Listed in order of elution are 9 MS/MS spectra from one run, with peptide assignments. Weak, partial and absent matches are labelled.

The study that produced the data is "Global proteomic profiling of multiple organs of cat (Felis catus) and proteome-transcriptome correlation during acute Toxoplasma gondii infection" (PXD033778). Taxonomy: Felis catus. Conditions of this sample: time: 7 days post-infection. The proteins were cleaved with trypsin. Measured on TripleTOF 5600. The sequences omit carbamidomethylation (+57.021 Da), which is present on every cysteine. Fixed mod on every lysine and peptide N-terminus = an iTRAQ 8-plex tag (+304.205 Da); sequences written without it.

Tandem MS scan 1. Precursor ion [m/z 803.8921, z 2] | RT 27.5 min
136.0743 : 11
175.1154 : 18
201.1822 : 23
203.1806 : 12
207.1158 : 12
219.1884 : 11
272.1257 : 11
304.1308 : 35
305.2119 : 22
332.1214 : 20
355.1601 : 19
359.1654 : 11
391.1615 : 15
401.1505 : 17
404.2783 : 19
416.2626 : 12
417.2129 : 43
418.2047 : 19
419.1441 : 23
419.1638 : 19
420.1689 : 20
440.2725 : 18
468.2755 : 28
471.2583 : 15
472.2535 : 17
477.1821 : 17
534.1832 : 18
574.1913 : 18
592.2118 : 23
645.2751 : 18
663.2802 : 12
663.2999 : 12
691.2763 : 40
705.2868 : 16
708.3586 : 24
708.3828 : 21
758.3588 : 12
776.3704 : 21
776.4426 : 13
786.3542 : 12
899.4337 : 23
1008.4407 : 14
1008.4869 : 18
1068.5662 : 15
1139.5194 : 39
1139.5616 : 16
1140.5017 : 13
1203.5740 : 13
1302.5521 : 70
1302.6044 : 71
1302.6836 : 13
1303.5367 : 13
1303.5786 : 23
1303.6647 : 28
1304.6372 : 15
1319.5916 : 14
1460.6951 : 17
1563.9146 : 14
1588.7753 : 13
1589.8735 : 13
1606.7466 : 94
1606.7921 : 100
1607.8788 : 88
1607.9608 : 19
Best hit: YMGQDYEQLR
Confidence: 99%
PTMs: only the fixed ones | Molecular formula: C63[13C]7H107N18[15N]O22S | Cleavages seen: 5 of 9 | Taxon: Felis catus | Measured neutral mass: 1605.770 Da | Order not fixed by the main ion series: G3-D5, Y6-E7, L9-R10
Interpreted peaks: 416.2626: y(3) +QLR | 708.3586: y(5) +YE | 1008.4869: y(8) +GQD | 1139.5194: y(9) +M | 468.2755: b(1) +Y | 899.4337: b(5) | 1319.5916: b(8) +YEQ | 1302.5521: b(8)-NH3 | 440.2725: a(1) | 1606.7921: prec | 136.0743: immonium Y | 305.2119: intact tag

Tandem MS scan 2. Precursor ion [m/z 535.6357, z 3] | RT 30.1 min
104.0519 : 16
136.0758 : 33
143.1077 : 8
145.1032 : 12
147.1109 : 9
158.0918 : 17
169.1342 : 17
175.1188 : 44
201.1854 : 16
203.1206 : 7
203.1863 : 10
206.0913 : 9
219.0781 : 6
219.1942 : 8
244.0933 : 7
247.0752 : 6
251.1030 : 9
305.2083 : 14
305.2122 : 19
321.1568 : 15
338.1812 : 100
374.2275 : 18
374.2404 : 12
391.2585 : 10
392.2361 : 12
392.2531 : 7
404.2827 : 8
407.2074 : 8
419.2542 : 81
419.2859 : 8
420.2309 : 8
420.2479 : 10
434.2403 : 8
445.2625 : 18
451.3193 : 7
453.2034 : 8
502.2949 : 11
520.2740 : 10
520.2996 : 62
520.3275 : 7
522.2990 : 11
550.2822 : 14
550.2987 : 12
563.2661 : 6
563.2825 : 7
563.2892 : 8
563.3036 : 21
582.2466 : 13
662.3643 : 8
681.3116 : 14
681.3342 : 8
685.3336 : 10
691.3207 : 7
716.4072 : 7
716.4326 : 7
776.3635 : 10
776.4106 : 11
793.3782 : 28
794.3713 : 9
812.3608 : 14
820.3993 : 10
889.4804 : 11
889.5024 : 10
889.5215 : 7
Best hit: SQPVLNVGVTMR
Confidence: 99%
PTMs: only the fixed ones | Molecular formula: C62[13C]7H121N20[15N]O20S | Cleavages seen: 7 of 11 | Taxon: Felis catus | Measured neutral mass: 1603.885 Da | Order not fixed by the main ion series: S1-Q2, P3-V4, G8-V9, T10-M11
Interpreted peaks: 175.1188: y(1) +R | 407.2074: y(3) +TM | 563.3036: y(5) +GV | 662.3643: y(6) +V | 776.4106: y(7) +N | 889.5024: y(8) +L | 520.2996: b(2) +SQ | 716.4326: b(4) +PV | 158.0918: y(1)-NH3 | 502.2949: b(2)-H2O | 104.0519: immonium M | 305.2122: intact tag

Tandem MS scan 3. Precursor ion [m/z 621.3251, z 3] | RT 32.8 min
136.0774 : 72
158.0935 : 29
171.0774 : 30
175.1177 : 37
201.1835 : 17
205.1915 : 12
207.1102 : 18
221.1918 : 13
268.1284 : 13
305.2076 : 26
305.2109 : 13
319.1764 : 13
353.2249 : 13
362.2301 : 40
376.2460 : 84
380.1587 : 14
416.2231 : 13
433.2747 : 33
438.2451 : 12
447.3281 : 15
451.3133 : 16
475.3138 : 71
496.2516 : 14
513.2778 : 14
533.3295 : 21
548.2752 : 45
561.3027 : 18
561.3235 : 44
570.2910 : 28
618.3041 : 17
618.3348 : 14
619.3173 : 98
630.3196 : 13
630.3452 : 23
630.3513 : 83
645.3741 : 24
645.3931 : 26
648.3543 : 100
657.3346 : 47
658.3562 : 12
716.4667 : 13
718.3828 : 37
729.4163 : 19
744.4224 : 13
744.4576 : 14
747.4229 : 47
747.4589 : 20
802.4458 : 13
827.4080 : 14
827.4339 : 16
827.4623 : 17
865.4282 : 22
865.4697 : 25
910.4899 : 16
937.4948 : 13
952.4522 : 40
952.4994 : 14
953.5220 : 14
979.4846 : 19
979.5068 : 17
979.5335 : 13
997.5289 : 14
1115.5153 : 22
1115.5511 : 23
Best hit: AGQSVYSFVATQGSR
Confidence: 99%
PTMs: only the fixed ones | Molecular formula: C74[13C]7H128N23[15N]O26 | Cleavages seen: 12 of 14 | Taxon: Felis catus | Measured neutral mass: 1860.953 Da | Order not fixed by the main ion series: T11-Q12, G13-S14
Interpreted peaks: 175.1177: y(1) +R | 319.1764: y(3) +GS | 548.2752: y(5) +TQ | 619.3173: y(6) +A | 718.3828: y(7) +V | 865.4697: y(8) +F | 952.4994: y(9) +S | 1115.5511: y(10) +Y | 376.2460: b(1) +A | 433.2747: b(2) +G | 561.3235: b(3) +Q | 648.3543: b(4) +S | 747.4229: b(5) +V | 910.4899: b(6) +Y | 997.5289: b(7) +S | 158.0935: y(1)-NH3 | 630.3513: b(4)-H2O | 729.4163: b(5)-H2O | 979.5068: b(7)-H2O | 533.3295: a(3) | 136.0774: immonium Y | 305.2109: intact tag

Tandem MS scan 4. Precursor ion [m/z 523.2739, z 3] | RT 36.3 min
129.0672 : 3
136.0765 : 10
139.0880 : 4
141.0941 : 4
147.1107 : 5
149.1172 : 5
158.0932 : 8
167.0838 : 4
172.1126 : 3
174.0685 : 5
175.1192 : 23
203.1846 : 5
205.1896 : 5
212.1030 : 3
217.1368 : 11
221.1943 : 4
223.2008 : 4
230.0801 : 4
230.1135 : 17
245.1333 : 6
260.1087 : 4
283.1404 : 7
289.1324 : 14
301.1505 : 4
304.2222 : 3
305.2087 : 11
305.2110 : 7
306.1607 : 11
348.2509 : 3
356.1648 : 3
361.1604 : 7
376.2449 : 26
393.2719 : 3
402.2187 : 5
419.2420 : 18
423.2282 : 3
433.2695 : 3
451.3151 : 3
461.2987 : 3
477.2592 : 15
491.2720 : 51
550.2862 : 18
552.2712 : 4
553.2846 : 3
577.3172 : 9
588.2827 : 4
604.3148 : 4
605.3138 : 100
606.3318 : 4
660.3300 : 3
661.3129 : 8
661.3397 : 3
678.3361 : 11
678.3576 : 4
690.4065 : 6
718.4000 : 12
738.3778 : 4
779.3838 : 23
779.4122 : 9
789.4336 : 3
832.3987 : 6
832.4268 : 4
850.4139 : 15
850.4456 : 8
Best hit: ADNLATQMLMR
Confidence: 99%
PTMs: only the fixed ones | Molecular formula: C58[13C]7H114N19[15N]O20S2 | Cleavages seen: 10 of 10 | Taxon: Felis catus | Measured neutral mass: 1566.800 Da | Order not fixed by the main ion series: none
Interpreted peaks: 175.1192: y(1) +R | 306.1607: y(2) +M | 419.2420: y(3) +L | 550.2862: y(4) +M | 678.3361: y(5) +Q | 779.3838: y(6) +T | 850.4139: y(7) +A | 376.2449: b(1) +A | 491.2720: b(2) +D | 605.3138: b(3) +N | 718.4000: b(4) +L | 789.4336: b(5) +A | 158.0932: y(1)-NH3 | 289.1324: y(2)-NH3 | 402.2187: y(3)-NH3 | 661.3129: y(5)-NH3 | 832.4268: y(7)-H2O | 588.2827: b(3)-NH3 | 348.2509: a(1) | 577.3172: a(3) | 690.4065: a(4) | 212.1030: int. TQ-H2O | 230.1135: int. TQ | 301.1505: int. ATQ | 305.2110: intact tag

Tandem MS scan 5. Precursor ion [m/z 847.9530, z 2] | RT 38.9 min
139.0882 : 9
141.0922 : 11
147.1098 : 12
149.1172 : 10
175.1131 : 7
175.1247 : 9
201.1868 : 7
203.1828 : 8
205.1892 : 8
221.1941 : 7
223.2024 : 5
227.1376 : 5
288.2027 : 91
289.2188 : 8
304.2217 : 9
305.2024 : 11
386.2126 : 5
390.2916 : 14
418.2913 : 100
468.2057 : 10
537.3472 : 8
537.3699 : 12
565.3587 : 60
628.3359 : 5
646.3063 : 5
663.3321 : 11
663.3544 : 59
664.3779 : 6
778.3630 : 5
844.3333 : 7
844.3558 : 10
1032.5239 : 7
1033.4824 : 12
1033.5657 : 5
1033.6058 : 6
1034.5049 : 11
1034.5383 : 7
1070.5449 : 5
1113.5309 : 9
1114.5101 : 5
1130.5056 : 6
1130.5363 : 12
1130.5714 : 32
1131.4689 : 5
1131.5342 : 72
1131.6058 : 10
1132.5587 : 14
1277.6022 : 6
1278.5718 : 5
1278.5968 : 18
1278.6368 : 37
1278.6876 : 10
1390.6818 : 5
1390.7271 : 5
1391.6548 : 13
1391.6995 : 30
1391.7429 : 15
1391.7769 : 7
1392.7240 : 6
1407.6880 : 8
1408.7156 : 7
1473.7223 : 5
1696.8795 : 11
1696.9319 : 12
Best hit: LFPPSADYPDLR
Confidence: 99%
PTMs: only the fixed ones | Molecular formula: C72[13C]7H119N18[15N]O22 | Cleavages seen: 6 of 11 | Taxon: Felis catus | Measured neutral mass: 1693.891 Da | Order not fixed by the main ion series: P4-A6, Y8-D10, L11-R12
Interpreted peaks: 288.2027: y(2) +LR | 663.3321: y(5) +YPD | 778.3630: y(6) +D | 1033.4824: y(9) +PSA | 1130.5363: y(10) +P | 1277.6022: y(11) +F | 418.2913: b(1) +L | 565.3587: b(2) +F | 1407.6880: b(10) | 646.3063: y(5)-NH3 | 537.3699: a(2) | 468.2057: int. PPSAD

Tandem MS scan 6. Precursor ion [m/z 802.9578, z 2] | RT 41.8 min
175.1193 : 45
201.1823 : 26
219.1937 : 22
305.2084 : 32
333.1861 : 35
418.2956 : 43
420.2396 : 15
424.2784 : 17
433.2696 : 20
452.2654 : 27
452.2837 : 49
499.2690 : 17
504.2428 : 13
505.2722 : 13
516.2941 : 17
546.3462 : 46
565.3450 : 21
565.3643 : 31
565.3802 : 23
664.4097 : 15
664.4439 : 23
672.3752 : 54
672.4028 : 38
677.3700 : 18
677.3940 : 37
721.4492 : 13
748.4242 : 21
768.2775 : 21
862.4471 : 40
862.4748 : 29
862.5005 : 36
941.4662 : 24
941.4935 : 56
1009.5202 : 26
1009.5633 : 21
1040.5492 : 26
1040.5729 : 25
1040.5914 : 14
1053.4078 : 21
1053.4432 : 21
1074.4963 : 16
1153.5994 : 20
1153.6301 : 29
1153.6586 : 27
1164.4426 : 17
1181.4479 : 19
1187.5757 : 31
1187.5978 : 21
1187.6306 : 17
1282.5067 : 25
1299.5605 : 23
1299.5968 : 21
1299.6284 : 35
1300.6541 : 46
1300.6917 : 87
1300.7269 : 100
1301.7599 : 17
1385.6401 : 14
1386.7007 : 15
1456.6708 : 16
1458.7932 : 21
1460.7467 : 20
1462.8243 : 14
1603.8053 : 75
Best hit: FLVGPDGVPLMR
Confidence: 99%
PTMs: only the fixed ones | Molecular formula: C67[13C]7H121N18[15N]O18S | Cleavages seen: 7 of 11 | Taxon: Felis catus | Measured neutral mass: 1603.901 Da | Order not fixed by the main ion series: P5-D6, G7-V8, P9-M11
Interpreted peaks: 175.1193: y(1) +R | 516.2941: y(4) +PLM | 672.3752: y(6) +GV | 941.4935: y(9) +GPD | 1040.5492: y(10) +V | 1153.6301: y(11) +L | 452.2837: b(1) +F | 565.3643: b(2) +L | 664.4439: b(3) +V | 721.4492: b(4) +G | 499.2690: y(4)-NH3 | 424.2784: a(1)

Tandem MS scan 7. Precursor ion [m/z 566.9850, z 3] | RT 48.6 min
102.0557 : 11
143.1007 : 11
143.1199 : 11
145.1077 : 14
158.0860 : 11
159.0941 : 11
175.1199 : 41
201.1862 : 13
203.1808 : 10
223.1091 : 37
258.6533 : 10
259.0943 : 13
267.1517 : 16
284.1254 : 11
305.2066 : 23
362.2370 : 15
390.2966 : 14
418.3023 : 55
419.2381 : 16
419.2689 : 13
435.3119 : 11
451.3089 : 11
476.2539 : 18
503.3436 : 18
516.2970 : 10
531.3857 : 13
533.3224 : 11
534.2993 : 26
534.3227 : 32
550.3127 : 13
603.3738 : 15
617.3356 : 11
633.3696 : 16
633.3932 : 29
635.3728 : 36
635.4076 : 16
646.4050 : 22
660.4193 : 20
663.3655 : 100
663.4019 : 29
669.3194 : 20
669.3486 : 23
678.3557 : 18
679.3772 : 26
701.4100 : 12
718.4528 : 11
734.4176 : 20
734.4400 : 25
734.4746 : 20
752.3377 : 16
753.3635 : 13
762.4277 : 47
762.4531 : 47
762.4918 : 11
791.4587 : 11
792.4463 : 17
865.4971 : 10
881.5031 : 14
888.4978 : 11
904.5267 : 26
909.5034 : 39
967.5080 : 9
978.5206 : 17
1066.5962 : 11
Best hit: SAAVVNAISLYMR
Confidence: 90%
PTMs: only the fixed ones | Molecular formula: C68[13C]7H127N20[15N]O21S | Cleavages seen: 5 of 12 | Taxon: Felis catus | Measured neutral mass: 1697.933 Da | Order not fixed by the main ion series: S1-A3, N6-I8, S9-M12
Interpreted peaks: 175.1199: y(1) +R | 669.3486: y(5) | 967.5080: y(8) +NAI | 534.3227: b(3) +SAA | 633.3932: b(4) +V

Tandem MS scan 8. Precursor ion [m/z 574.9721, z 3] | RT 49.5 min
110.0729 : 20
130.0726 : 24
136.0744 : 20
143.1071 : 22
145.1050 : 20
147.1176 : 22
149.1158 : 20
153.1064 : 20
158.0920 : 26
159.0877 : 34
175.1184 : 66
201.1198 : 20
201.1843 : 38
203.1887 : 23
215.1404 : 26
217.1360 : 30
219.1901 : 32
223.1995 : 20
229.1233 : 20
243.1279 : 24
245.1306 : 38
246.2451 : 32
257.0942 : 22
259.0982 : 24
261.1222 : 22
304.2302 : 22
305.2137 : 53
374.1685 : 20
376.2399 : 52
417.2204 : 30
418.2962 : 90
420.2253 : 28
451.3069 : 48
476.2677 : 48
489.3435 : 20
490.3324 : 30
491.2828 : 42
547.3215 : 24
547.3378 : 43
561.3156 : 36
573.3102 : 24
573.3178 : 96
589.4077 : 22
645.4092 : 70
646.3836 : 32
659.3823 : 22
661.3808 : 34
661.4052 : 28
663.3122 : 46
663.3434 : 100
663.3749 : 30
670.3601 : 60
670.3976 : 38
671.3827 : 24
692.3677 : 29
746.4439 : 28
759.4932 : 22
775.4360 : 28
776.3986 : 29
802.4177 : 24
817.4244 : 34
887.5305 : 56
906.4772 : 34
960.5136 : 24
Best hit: WSNAGELMELIR
Confidence: 80%
Other possibilities: WGDIEFPPPFGR via the M+1 peak - 10%
Measured neutral mass: 1721.894 Da
Interpreted peaks under the best match: 175.1184: y(1) +R | 661.3808: y(5) | 960.5136: y(8) +GEL | 573.3102: y(10)²⁺ +NA | 491.2828: b(1) +W | 692.3677: b(3) +SN | 158.0920: y(1)-NH3 | 802.4177: b(5)-H2O | 305.2137: intact tag

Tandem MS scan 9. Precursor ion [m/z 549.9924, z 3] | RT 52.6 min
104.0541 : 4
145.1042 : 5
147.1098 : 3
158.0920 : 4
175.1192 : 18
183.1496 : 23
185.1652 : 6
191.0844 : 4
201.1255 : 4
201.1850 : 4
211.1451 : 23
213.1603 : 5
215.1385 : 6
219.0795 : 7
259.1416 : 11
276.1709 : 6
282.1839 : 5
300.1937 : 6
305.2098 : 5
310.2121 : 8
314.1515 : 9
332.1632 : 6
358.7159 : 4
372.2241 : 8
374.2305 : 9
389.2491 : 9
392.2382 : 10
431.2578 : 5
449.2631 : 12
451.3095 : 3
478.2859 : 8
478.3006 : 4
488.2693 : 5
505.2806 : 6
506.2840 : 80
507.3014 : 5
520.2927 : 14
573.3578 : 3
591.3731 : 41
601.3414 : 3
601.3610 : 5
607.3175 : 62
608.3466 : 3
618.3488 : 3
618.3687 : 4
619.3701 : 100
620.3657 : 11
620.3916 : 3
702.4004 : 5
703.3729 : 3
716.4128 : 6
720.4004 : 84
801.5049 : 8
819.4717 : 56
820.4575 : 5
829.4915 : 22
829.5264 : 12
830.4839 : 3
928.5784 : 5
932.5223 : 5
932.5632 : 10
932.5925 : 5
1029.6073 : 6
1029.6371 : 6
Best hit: SGGLPLVLSMLTR
Confidence: 99%
PTMs: only the fixed ones | Molecular formula: C66[13C]7H130N19[15N]O20S | Cleavages seen: 12 of 12 | Measured neutral mass: 1646.955 Da | Order not fixed by the main ion series: none
Interpreted peaks: 175.1192: y(1) +R | 276.1709: y(2) +T | 389.2491: y(3) +L | 520.2927: y(4) +M | 607.3175: y(5) +S | 720.4004: y(6) +L | 819.4717: y(7) +V | 932.5632: y(8) +L | 1029.6073: y(9) +P | 392.2382: b(1) +S | 449.2631: b(2) +G | 506.2840: b(3) +G | 619.3701: b(4) +L | 716.4128: b(5) +P | 928.5784: b(7) +LV | 158.0920: y(1)-NH3 | 259.1416: y(2)-NH3 | 372.2241: y(3)-NH3 | 702.4004: y(6)-H2O | 703.3729: y(6)-NH3 | 620.3657: y(12)-NH3²⁺ | 431.2578: b(2)-H2O | 488.2693: b(3)-H2O | 601.3610: b(4)-H2O | 478.2859: a(3) | 591.3731: a(4) | 183.1496: int. LP-CO | 185.1652: int. LV-CO | 191.0844: int. SM-CO | 211.1451: int. LP | 213.1603: int. LV | 215.1385: int. LT | 219.0795: int. SM | 310.2121: int. PLV | 314.1515: int. LSM-H2O | 332.1632: int. LSM | 104.0541: immonium M | 305.2098: intact tag